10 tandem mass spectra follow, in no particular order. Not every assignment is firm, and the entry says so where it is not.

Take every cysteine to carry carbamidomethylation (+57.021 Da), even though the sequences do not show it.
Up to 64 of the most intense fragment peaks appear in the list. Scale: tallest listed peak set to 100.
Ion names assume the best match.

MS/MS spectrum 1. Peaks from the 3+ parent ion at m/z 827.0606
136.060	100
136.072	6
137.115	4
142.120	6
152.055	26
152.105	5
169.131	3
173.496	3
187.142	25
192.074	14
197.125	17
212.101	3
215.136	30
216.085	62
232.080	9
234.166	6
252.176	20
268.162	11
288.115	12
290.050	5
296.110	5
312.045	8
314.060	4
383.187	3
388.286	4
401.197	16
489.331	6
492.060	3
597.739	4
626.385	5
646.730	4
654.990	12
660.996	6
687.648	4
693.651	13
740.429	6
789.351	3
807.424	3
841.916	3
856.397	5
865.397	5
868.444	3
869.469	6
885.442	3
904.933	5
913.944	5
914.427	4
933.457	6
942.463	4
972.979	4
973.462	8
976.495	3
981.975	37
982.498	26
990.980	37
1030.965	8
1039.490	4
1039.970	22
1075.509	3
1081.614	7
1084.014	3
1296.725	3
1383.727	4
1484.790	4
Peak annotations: 252.176 = y2 +PK[Label:13C(6)15N(2)], 388.286 = y3 +K[Label:13C(6)15N(2)], 489.331 = y4 +T, 626.385 = y5 +H, 740.429 = y6 +N, 869.469 = y7 +E, 1081.614 = y9 +VL, 1296.725 = y11 +SQ, 1383.727 = y12 +S, 1484.790 = y13 +T, 807.424 = y14++ +E, 1039.970 = y19++, 789.351 = y22+++ +TAD, 215.136 = b2 +LT, 401.197 = b4 +AD, 137.115 = y1-H2O, 234.166 = y2-H2O, 841.916 = y15-H3PO4++, 885.442 = y16-H3PO4++, 913.944 = y17-H3PO4++, 942.463 = y18-H3PO4++, 990.980 = y19-H3PO4++, 1030.965 = y19-H2O++, 1084.014 = y21-H3PO4++, 197.125 = b2-H2O, 268.162 = b3-H2O, 383.187 = b4-H2O, 187.142 = a2, 212.101 = internal-PGG, 288.115 = internal-TAD
Best hit: LTADPGGSS[Phospho]ETSSQVLENHTK[Label:13C(6)15N(2)]PK[Label:13C(6)15N(2)] (confidence 70%); or LTADPGGS[Phospho]SETSSQVLENHTK[Label:13C(6)15N(2)]PK[Label:13C(6)15N(2)] (confidence 20%)

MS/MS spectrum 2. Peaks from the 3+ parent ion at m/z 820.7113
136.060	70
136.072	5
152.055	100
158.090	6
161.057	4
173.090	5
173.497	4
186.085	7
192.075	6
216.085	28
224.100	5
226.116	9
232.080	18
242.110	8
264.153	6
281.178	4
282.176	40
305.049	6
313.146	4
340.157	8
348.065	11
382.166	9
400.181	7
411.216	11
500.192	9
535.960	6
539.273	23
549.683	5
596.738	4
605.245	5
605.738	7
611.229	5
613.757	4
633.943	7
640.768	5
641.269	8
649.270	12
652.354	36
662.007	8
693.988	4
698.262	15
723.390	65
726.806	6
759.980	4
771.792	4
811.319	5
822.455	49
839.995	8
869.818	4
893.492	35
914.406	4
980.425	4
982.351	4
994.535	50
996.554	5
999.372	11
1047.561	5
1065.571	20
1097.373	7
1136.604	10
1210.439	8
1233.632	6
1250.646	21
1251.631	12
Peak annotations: 282.176 = y2 +PR[Label:13C(6)15N(4)], 411.216 = y3 +E, 539.273 = y4 +Q, 652.354 = y5 +L, 723.390 = y6 +A, 822.455 = y7 +V, 893.492 = y8 +A, 994.535 = y9 +T, 1065.571 = y10 +A, 1136.604 = y11 +A, 1250.646 = y12 +N, 1097.373 = b10, 1210.439 = b11 +I, 1047.561 = y10-H2O, 1233.632 = y12-NH3, 242.110 = b3-H2O, 313.146 = b4-H2O, 400.181 = b5-H3PO4, 999.372 = b10-H3PO4, 158.090 = internal-NA-CO, 173.090 = internal-TA, 186.085 = internal-NA, 1251.631 = y12 M+1
Best hit: ASTAS[Phospho]PCNNNINAATAVALQEPR[Label:13C(6)15N(4)] (confidence 85%); or AS[Phospho]TASPCNNNINAATAVALQEPR[Label:13C(6)15N(4)] (confidence 10%); or AST[Phospho]ASPCNNNINAATAVALQEPR[Label:13C(6)15N(4)] (confidence 5%)
Intensity explained: 50%

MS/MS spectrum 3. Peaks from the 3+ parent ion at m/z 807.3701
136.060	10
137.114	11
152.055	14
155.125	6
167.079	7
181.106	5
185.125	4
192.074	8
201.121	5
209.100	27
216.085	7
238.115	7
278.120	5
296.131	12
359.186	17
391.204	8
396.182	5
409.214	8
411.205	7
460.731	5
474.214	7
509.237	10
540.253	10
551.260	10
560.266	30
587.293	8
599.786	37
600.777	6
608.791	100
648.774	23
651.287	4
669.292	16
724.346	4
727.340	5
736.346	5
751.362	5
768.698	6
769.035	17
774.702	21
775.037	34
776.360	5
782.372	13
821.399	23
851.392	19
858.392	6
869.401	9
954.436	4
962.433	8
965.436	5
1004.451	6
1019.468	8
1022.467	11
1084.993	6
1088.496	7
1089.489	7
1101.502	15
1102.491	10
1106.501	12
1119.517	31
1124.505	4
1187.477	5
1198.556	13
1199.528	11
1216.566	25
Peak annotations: 185.125 = y1 +R[Label:13C(6)15N(4)], 359.186 = y3 +SS, 474.214 = y4 +D, 587.293 = y5 +L, 724.346 = y6 +H, 821.399 = y7 +P, 411.205 = y7++, 965.436 = y9 +GS, 1022.467 = y10 +G, 1119.517 = y11 +P, 560.266 = y11++, 1216.566 = y12 +P, 608.791 = y12++, 736.346 = y15++ +PSA, 1106.501 = y21++, 209.100 = b2 +AH, 296.131 = b3 +S, 409.214 = b4 +L, 540.253 = b5 +M, 669.292 = b6 +E, 782.372 = b7 +L, 1004.451 = y10-H2O, 1101.502 = y11-H2O, 1102.491 = y11-NH3, 551.260 = y11-H2O++, 1198.556 = y12-H2O, 1199.528 = y12-NH3, 599.786 = y12-H2O++, 727.340 = y15-H2O++, 278.120 = b3-H2O, 391.204 = b4-H2O, 851.392 = b8-H3PO4, 751.362 = b16-H3PO4++, 181.106 = a2, 774.702 = prec-H3PO4+++, 201.121 = internal-SL, 396.182 = internal-PPGGS, 775.037 = prec-H3PO4+++ M+1
Best hit: AHSLMELS[Phospho]PSAPPGGSPHLDSSR[Label:13C(6)15N(4)] (confidence 35%); or AHSLMELSPSAPPGGS[Phospho]PHLDSSR[Label:13C(6)15N(4)] (confidence 35%); or AHSLMELSPS[Phospho]APPGGSPHLDSSR[Label:13C(6)15N(4)] (confidence 25%)

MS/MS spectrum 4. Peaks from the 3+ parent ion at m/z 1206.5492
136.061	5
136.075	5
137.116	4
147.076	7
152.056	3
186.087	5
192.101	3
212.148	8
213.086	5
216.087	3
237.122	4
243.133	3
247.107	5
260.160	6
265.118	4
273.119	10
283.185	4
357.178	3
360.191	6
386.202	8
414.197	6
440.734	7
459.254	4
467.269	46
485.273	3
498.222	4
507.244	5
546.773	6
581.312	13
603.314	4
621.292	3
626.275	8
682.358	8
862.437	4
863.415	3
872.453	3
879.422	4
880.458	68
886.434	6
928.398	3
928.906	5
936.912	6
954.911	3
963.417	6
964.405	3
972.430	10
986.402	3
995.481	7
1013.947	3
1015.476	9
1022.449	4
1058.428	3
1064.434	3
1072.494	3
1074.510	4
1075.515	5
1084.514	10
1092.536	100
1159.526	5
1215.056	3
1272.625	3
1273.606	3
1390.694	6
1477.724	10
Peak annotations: 212.148 = y2 +GK[Label:13C(6)15N(2)], 283.185 = y3 +A, 467.269 = y5 +PS, 581.312 = y6 +N, 682.358 = y7 +T, 880.458 = y9 +PT, 440.734 = y9++, 995.481 = y10 +D, 1092.536 = y11 +P, 546.773 = y11++, 603.314 = y12++ +L, 1390.694 = y14 +GQ, 1477.724 = y15 +S, 265.118 = b2 +YT, 507.244 = b4 +LE, 621.292 = b5 +N, 886.434 = b7 +K[Label:13C(6)15N(2)]E, 1015.476 = b8 +E, 1072.494 = b9 +G, 1159.526 = b10 +S, 1272.625 = b11 +L, 928.398 = b16++, 137.116 = y1-H2O, 862.437 = y9-H2O, 1075.515 = y11-NH3, 247.107 = b2-H2O, 360.191 = b3-H2O, 936.912 = b17-H3PO4++, 972.430 = b18-H3PO4++, 237.122 = a2, 186.087 = internal-GQ, 213.086 = internal-PD, 243.133 = internal-LE, 273.119 = internal-SGQ, 357.178 = internal-LEN, 386.202 = internal-SGQL, 414.197 = internal-PTTN, 626.275 = internal-PDPTTN, 136.075 = imm Y, 928.906 = b16++ M+1
Best hit: YTLENK[Label:13C(6)15N(2)]EEGSLS[Phospho]DTEADAVSGQLPDPTTNPSAGK[Label:13C(6)15N(2)] (confidence 70%); or YTLENK[Label:13C(6)15N(2)]EEGSLSDT[Phospho]EADAVSGQLPDPTTNPSAGK[Label:13C(6)15N(2)] (confidence 25%)

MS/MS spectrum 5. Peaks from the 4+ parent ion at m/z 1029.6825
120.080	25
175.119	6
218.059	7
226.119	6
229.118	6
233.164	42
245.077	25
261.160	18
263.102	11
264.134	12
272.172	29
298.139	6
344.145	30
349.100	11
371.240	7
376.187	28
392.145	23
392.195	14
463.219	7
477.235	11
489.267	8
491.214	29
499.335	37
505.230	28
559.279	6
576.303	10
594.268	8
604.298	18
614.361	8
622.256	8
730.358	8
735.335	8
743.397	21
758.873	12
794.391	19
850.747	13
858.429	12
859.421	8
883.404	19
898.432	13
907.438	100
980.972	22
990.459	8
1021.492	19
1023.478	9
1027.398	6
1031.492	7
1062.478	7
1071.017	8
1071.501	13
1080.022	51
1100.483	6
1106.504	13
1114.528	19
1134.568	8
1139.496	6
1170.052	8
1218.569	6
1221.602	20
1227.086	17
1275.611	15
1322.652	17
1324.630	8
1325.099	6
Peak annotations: 175.119 = y1 +R, 272.172 = y2 +P, 371.240 = y3 +V, 499.335 = y4 +K, 614.361 = y5 +D, 743.397 = y6 +E, 858.429 = y7 +D, 1021.492 = y8 +Y, 1134.568 = y9 +L, 1221.602 = y10 +S, 1322.652 = y11 +T, 730.358 = y12++ +H, 758.873 = y13++ +G, 794.391 = y14++ +A, 907.438 = y16++ +PE, 980.972 = y17++ +F, 1031.492 = y18++ +T, 1080.022 = y19++ +P, 883.404 = y23+++, 261.160 = b2 +IF, 376.187 = b3 +D, 505.230 = b4 +E, 604.298 = b5 +V, 735.335 = b6 +M, 559.279 = y9-NH3++, 898.432 = y16-H2O++, 1071.017 = y19-H2O++, 1071.501 = y19-NH3++, 1114.528 = y20-H3PO4++, 1227.086 = y22-H3PO4++, 1275.611 = y23-H3PO4++, 233.164 = a2, 477.235 = a4, 576.303 = a5, 218.059 = internal-GC, 226.119 = internal-PQ, 229.118 = internal-EV, 245.077 = internal-DE, 263.102 = internal-FD, 298.139 = internal-PEA, 344.145 = internal-DEV, 349.100 = internal-MGC, 392.145 = internal-FDE, 491.214 = internal-FDEV, 120.080 = imm F, 859.421 = y7 M+1
Best hit: IFDEVMGCFSDS[Phospho]PPQS[Phospho]PTFPEAGHTSLYDEDKVPR (confidence 80%); or IFDEVMGCFS[Phospho]DSPPQS[Phospho]PTFPEAGHTSLYDEDKVPR (confidence 20%)

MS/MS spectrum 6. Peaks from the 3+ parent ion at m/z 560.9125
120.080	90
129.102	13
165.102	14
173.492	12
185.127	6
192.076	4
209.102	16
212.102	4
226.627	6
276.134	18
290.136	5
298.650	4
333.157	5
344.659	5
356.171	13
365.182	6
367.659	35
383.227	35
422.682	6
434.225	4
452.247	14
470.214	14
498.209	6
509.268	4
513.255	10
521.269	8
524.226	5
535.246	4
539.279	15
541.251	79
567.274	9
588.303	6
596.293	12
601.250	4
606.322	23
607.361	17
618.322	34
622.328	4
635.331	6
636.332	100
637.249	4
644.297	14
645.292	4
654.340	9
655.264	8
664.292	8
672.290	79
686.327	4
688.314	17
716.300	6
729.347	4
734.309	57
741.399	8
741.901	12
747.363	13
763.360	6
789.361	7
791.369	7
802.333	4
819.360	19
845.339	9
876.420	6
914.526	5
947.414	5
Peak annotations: 185.127 = y1 +R[Label:13C(6)15N(4)], 383.227 = y3 +PT, 734.309 = y6 +PSS[Phospho], 367.659 = y6++, 209.102 = b2 +AH, 356.171 = b3 +F, 470.214 = b4 +N, 541.251 = b5 +A, 672.290 = b6 +M, 819.360 = b7 +F, 947.414 = b8 +Q, 452.247 = y4-H3PO4, 226.627 = y4-H3PO4++, 539.279 = y5-H3PO4, 636.332 = y6-H3PO4, 716.300 = y6-H2O, 845.339 = y7-NH3, 422.682 = y7-H2O++, 524.226 = b5-NH3, 655.264 = b6-NH3, 802.333 = b7-NH3, 513.255 = a5, 644.297 = a6, 791.369 = a7, 276.134 = internal-FQ, 333.157 = internal-FNA, 120.080 = imm F, 645.292 = a6 M+1
Best hit: AHFNAMFQPSS[Phospho]PTR[Label:13C(6)15N(4)] (confidence 98%)
Intensity explained: 69%

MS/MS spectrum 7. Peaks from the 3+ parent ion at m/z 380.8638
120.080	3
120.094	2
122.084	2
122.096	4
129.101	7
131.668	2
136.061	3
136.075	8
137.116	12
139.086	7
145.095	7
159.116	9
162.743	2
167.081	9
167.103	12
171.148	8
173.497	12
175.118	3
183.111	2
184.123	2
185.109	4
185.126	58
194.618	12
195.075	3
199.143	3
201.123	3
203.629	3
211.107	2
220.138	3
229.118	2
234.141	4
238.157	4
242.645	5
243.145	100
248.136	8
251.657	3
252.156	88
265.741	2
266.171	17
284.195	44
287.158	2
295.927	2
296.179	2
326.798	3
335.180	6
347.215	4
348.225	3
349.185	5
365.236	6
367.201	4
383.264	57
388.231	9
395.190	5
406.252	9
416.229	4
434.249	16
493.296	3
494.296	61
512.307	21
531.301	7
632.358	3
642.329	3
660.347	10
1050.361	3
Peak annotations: 185.126 = y1 +R[Label:13C(6)15N(4)], 284.195 = y2 +V, 383.264 = y3 +V, 512.307 = y4 +E, 494.296 = y4-H2O, 296.179 = y5-H2O++, 347.215 = b3-H2O, 434.249 = b4-H3PO4, 531.301 = b5-H3PO4, 660.347 = b6-H3PO4, 171.148 = internal-VV-CO, 199.143 = internal-VV, 201.123 = internal-EV-CO, 211.107 = internal-EV-H2O, 229.118 = internal-EV
Best hit: K[Label:13C(6)15N(2)]EVS[Phospho]PEVVR[Label:13C(6)15N(4)] (confidence 99%)
Intensity explained: 41%

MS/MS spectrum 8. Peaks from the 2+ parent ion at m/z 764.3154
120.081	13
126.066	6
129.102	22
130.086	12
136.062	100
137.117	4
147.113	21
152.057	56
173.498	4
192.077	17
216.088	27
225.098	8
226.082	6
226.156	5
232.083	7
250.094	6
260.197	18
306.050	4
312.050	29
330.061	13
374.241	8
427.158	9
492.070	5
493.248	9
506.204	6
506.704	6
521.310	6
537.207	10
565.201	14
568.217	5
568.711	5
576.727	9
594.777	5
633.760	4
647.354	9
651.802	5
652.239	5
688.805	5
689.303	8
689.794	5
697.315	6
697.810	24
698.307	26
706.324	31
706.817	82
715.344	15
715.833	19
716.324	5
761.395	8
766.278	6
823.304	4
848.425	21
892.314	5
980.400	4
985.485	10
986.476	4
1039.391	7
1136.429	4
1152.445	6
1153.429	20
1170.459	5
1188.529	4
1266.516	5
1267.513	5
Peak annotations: 147.113 = y1 +K, 260.197 = y2 +L, 374.241 = y3 +N, 521.310 = y4 +F, 129.102 = y1-H2O, 130.086 = y1-NH3, 647.354 = y6-H3PO4, 761.395 = y7-H3PO4, 848.425 = y8-H3PO4, 985.485 = y9-H3PO4, 493.248 = y9-H3PO4++, 1267.513 = y11-H2O, 225.098 = b2-H2O, 226.082 = b2-NH3, 427.158 = b4-H2O, 565.201 = b5-NH3, 652.239 = b6-NH3, 766.278 = b7-NH3, 823.304 = b8-NH3, 568.711 = b10-H2O++, 1170.459 = b11-H3PO4, 715.344 = prec-H3PO4++, 120.081 = imm F, 986.476 = y9-H3PO4 M+1
Best hit: QNSDHSNGS[Phospho]FNLK (confidence 99%)
Intensity explained: 29%

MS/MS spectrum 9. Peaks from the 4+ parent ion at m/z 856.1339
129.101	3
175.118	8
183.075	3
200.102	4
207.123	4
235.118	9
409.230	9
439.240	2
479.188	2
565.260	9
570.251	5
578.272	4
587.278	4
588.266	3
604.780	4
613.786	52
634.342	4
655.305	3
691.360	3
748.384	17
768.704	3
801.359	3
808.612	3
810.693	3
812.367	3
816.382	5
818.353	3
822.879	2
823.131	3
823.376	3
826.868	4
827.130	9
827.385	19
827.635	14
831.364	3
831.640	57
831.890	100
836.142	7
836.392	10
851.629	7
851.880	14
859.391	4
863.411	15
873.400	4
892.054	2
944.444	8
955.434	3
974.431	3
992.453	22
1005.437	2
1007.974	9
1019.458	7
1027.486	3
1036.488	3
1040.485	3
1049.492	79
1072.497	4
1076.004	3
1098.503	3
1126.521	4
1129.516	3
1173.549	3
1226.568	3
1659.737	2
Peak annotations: 175.118 = y1 +R, 409.230 = y3 +PH, 634.342 = y5 +PQ, 691.360 = y6 +G, 748.384 = y7 +G, 863.411 = y8 +D, 992.453 = y9 +E, 1129.516 = y10 +H, 565.260 = y10++, 1226.568 = y11 +P, 613.786 = y11++, 588.266 = y15+++, 200.102 = b2 +AQ, 816.382 = b7, 873.400 = b8 +G, 944.444 = b9 +A, 1072.497 = b10 +Q, 1173.549 = b11 +T, 587.278 = b11++, 1659.737 = b15, 1007.974 = b18++ +RAQ, 810.693 = b21+++ +T[Phospho]PH, 892.054 = b23+++ +ED, 974.431 = y9-H2O, 604.780 = y11-H2O++, 655.305 = y12-H3PO4++, 1019.458 = y18-H3PO4++, 1076.004 = y19-H3PO4++, 1126.521 = y20-H3PO4++, 183.075 = b2-NH3, 578.272 = b11-H2O++, 1049.492 = b19-H3PO4++, 831.640 = prec-H3PO4++++, 851.629 = prec-H2O++++, 851.880 = prec-NH3++++, 207.123 = internal-PH-CO, 235.118 = internal-PH, 479.188 = internal-PHED, 831.890 = prec-H3PO4++++ M+1
Best hit: AQTTREEGAQTLEEDRAQT[Phospho]PHEDGGPQPHR (confidence 99%)
Intensity explained: 81%

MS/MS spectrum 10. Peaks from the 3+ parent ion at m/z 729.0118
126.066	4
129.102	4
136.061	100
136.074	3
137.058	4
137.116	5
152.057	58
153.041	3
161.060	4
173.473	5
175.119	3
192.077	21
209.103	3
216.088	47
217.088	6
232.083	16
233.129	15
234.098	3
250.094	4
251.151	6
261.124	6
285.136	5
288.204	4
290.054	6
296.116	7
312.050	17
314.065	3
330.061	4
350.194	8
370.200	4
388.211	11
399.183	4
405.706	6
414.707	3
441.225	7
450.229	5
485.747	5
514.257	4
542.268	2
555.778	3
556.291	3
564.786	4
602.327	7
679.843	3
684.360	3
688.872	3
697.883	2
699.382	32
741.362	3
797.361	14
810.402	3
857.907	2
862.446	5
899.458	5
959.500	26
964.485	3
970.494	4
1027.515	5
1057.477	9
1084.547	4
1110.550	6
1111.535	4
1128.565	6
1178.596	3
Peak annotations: 175.119 = y1 +R, 288.204 = y2 +L, 797.361 = y7, 399.183 = y7++, 1057.477 = y9 +PY, 251.151 = b2 +LH, 388.211 = b3 +H, 556.291 = b5 +PA, 684.360 = b6 +Q, 414.707 = b8++ +GS, 899.458 = b9 +A, 450.229 = b9++, 970.494 = b10 +A, 485.747 = b10++, 1027.515 = b11 +G, 514.257 = b11++, 1128.565 = b12 +T, 564.786 = b12++, 602.327 = y6-H3PO4, 699.382 = y7-H3PO4, 350.194 = y7-H3PO4++, 862.446 = y8-H3PO4, 959.500 = y9-H3PO4, 370.200 = b3-H2O, 810.402 = b8-H2O, 405.706 = b8-H2O++, 441.225 = b9-H2O++, 1110.550 = b12-H2O, 1111.535 = b12-NH3, 555.778 = b12-H2O++, 136.074 = imm Y
Best hit: LHHPAQGSAAGTPYPSS[Phospho]ASLR (confidence 35%); or LHHPAQGSAAGTPYPSSAS[Phospho]LR (confidence 35%); or LHHPAQGSAAGTPYPS[Phospho]SASLR (confidence 30%)

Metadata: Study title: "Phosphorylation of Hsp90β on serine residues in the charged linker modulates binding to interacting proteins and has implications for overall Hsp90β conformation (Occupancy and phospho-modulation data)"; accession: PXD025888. This sample is of Homo sapiens origin. The data come from Orbitrap Fusion.